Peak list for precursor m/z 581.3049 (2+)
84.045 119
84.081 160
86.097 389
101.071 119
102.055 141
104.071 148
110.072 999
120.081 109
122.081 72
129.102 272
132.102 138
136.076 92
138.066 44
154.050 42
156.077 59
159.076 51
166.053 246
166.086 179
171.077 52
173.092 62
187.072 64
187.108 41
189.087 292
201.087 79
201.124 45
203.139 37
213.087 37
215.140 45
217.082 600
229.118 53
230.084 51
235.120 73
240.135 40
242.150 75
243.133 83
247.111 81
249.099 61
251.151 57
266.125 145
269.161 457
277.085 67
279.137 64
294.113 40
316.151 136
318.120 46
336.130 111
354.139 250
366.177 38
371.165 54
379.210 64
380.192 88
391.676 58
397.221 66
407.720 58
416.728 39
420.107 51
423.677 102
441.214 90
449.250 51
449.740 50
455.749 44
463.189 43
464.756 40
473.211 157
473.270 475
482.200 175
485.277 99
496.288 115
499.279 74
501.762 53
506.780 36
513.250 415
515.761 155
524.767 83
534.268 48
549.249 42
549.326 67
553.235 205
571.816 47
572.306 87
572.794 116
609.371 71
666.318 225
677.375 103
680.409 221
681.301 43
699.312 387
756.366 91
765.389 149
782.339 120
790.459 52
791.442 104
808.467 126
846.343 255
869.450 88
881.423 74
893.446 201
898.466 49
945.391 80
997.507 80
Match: SEHQAIVQHL (prob. 99%)
Chemical formula: C50H80N16O16 | Error: +1.2 ppm | Matched intensity: 51% | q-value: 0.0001 | Protein match: Protein RRP5 homolog (PDCD11, Q14690) | Position in protein: 926-935 | Precursor neutral mass: 1160.595 Da
Annotated peaks: immonium E-H2O at 84.045, immonium L/I at 86.097, immonium Q at 101.071, immonium E at 102.055, immonium H at 110.072, y1 at 132.102, a2 at 189.087, b2 at 217.082, y2-H2O at 251.151, internal HQ at 266.125, y2 at 269.161, b3-H2O at 336.130, b3 at 354.139, y3-H2O at 379.210, y3-NH3 at 380.192, y3 at 397.221, y8-NH3++ at 464.756, y8++ at 473.270, b4 at 482.200, y4 at 496.288, b9++ at 515.761, b5 at 553.235, precursor-NH3++ at 572.794, y5 at 609.371, b6 at 666.318, y6 at 680.409, b7 at 765.389, y7-NH3 at 791.442, y7 at 808.467, b8 at 893.446

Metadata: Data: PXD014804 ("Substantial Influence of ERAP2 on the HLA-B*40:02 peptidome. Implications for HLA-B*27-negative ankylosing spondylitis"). Sample source (organism): Homo sapiens. Recorded for this sample: strain: HMy2.C1R transfected with HLA-B*40:02; material: B lymphoblastoid cells; extract: HLA class I-bound peptides (W6/32 immunoaffinity, acid elution). Digestion enzyme: none used. How were the spectra acquired? On Q Exactive, using HCD.